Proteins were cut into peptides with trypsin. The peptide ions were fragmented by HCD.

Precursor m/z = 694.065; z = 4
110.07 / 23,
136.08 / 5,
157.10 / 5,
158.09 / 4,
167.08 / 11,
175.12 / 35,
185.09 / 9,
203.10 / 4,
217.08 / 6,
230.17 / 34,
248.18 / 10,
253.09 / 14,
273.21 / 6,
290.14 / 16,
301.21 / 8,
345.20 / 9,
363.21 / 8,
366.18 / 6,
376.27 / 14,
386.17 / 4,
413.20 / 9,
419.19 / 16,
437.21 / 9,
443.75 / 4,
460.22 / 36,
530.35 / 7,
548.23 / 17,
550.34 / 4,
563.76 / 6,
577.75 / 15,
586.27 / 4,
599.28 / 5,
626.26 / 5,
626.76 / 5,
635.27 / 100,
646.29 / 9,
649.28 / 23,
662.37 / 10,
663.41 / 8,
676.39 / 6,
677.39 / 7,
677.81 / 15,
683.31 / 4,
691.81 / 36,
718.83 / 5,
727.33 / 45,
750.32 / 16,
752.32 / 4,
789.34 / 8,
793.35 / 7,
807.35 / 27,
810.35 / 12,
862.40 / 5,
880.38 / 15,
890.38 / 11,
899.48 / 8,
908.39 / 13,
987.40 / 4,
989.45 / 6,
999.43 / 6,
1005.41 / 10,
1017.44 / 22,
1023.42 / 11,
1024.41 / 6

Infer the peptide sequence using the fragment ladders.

A precursor at m/z 694.065 with charge 4+ means a neutral mass of 2772.231 Da.

y ladder, read from the C-terminal end, beginning with water plus a proton (19.018):
y1 175.12: +156.10 = R
y2 290.14: +115.02 = D
y3 419.19: +129.05 = E
y4 548.23: +129.04 = E
y5 649.28: +101.05 = T
y6 750.32: +101.04 = T
y7 807.35: +57.03 = G
y8 908.39: +101.04 = T
y9 1023.42: +115.03 = D
Delta (MH+ - last y): 1749.82 = a stretch that the mass alone does not identify

For the b series, read from the N-terminus and start from a proton (1.007):
b1 345.20: +344.19 = D with the terminal +229.16
b2 460.22: +115.02 = maybe D
b? 646.29: +186.07 = a gap (could be W, or A + D, or E + G, in either order)
b? 793.35: +147.06 = F
b? 880.38: +87.03 = S
b? 1017.44: +137.06 = H

The complement of y 1023.42 lies 733.39 from b 1017.44: a stretch that the mass alone does not identify

Reading, N- to C-terminus: [+229.1629]-D<gap 115.02><gap 186.07>FSH<gap 733.39>DTGTTEEDR (unresolved stretches are given as masses).

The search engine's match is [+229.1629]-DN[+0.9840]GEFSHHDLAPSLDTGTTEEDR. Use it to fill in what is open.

N[+0.9840] accounts for the 115.02 gap (calc. 115.027).
GE accounts for the 186.07 gap (calc. 186.064).
HDLAPSL accounts for the 733.39 gap (calc. 733.376).
Peptide mass: 2772.231 Da (calculated).

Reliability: 0.99
Ions assigned: 175.12: y1, 290.14: y2, 419.19: y3, 548.23: y4, 649.28: y5, 750.32: y6, 807.35: y7, 908.39: y8, 1023.42: y9, 586.27: y16(3+), 810.35: y22(3+), 345.20: b1, 460.22: b2, 646.29: b4, 793.35: b5, 880.38: b6, 1017.44: b7, 577.75: b8(2+), 635.27: b9(2+), 691.81: b10(2+), 727.33: b11(2+), 158.09: y1-17, 789.34: y7-18, 890.38: y8-18, 1005.41: y9-18, 999.43: b7-18, 626.26: b9-18(2+), 989.45: a7, 157.10: internal PS-28, 167.08: internal PS-18, 185.09: internal PS, 203.10: internal TT, 217.08: internal DT, 253.09: internal HD, 366.18: internal HDL, 413.20: internal PSLD, 437.21: internal HDLA, 110.07: imm H, 230.17: whole tag, 626.76: b9-18(2+) isotope